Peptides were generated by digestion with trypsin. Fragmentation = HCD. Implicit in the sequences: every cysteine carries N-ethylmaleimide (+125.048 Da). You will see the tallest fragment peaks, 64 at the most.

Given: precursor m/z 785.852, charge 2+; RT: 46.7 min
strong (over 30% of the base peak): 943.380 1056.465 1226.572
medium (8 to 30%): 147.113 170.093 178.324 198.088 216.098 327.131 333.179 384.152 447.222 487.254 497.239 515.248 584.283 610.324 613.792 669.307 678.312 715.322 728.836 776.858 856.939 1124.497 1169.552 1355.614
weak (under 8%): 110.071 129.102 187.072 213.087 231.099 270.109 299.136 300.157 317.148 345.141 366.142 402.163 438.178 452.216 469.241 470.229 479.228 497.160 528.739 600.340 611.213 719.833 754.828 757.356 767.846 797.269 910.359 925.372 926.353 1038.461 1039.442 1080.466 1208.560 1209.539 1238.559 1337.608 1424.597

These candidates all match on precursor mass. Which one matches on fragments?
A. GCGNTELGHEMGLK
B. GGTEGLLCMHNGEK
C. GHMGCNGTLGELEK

Option B.

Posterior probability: 99%
Peaks accounted for:
* 110.071 = Imm-H
* 129.102 = y1-H2O
* 147.113 = y1
* 187.072 = int. EG
* 198.088 = b3-H2O
* 213.087 = int. TE-H2O
* 216.098 = b3
* 231.099 = int. TE
* 300.157 = int. EGL
* 317.148 = a4
* 327.131 = b4-H2O
* 333.179 = y3
* 345.141 = b4
* 384.152 = b5-H2O
* 402.163 = b5
* 438.178 = int. HNGE
* 447.222 = y4
* 487.254 = a6
* 497.239 = b6-H2O
* 515.248 = b6
* 528.739 = y8(2+)
* 584.283 = y5
* 610.324 = b7-H2O
* 611.213 = int. CMHN
* 613.792 = y10(2+)
* 669.307 = y11-H2O(2+)
* 678.312 = y11(2+)
* 715.322 = y6
* 719.833 = y12-H2O(2+)
* 728.836 = y12(2+)
* 776.858 = precursor-H2O(2+)
* 925.372 = y7-H2O
* 926.353 = y7-NH3
* 943.380 = y7
* 1038.461 = y8-H2O
* 1039.442 = y8-NH3
* 1056.465 = y8
* 1124.497 = b10
* 1169.552 = y9
* 1208.560 = y10-H2O
* 1209.539 = y10-NH3
* 1226.572 = y10
* 1337.608 = y11-H2O
* 1355.614 = y11
* 1424.597 = b13